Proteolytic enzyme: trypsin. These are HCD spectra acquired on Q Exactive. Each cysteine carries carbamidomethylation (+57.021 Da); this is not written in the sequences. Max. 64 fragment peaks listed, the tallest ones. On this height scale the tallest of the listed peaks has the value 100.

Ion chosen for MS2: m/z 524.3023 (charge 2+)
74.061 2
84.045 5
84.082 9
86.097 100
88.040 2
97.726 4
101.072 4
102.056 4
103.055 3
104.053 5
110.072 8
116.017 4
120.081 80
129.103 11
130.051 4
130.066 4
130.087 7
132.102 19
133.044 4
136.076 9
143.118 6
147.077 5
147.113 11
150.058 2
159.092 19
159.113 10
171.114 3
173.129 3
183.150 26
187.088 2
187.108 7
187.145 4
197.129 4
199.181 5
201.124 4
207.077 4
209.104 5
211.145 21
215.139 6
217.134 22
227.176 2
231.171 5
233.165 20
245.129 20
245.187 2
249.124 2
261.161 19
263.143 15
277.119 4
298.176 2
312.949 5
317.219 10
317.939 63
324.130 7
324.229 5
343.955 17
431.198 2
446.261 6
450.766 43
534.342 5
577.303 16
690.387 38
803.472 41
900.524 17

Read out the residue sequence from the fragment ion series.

The precursor at m/z 524.3023, charge 2+, has a neutral mass of 1046.590 Da.

We read the y series from the C-terminus, starting from water plus a proton (19.018):
y1 147.113: +128.095 = K
y3 317.219: +170.106 = a mass that would fit A + V, or G + L/I
y4 446.261: +129.042 = E
y5 577.303: +131.042 = M
y6 690.387: +113.084 = L/I
y7 803.472: +113.085 = L/I
y8 900.524: +97.052 = P
Difference between MH+ and the last y ion: 147.07 = F

Combined: FPLLME{170.106}K. These steps give only the mass of each gap. I and L are not distinguished.

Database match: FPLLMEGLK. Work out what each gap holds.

- GL: calculated 170.106, observed 170.106
The whole peptide comes to 1046.583 Da, against 1046.590 measured.

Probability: 99%
Fragment assignments: [(84.045, "imm E-H2O"), (84.082, "imm K-NH3"), (86.097, "imm L/I"), (102.056, "imm E"), (104.053, "imm M"), (120.081, "imm F"), (129.103, "y1-H2O"), (130.087, "y1-NH3"), (143.118, "internal GL-CO"), (147.113, "y1"), (171.114, "internal GL"), (183.150, "internal PL-CO"), (199.181, "internal LL-CO"), (211.145, "internal PL"), (217.134, "a2"), (227.176, "internal LL"), (245.129, "b2"), (317.219, "y3"), (324.229, "internal PLL"), (431.198, "internal LMEG"), (446.261, "y4"), (450.766, "y8²⁺"), (577.303, "y5"), (690.387, "y6"), (803.472, "y7"), (900.524, "y8")]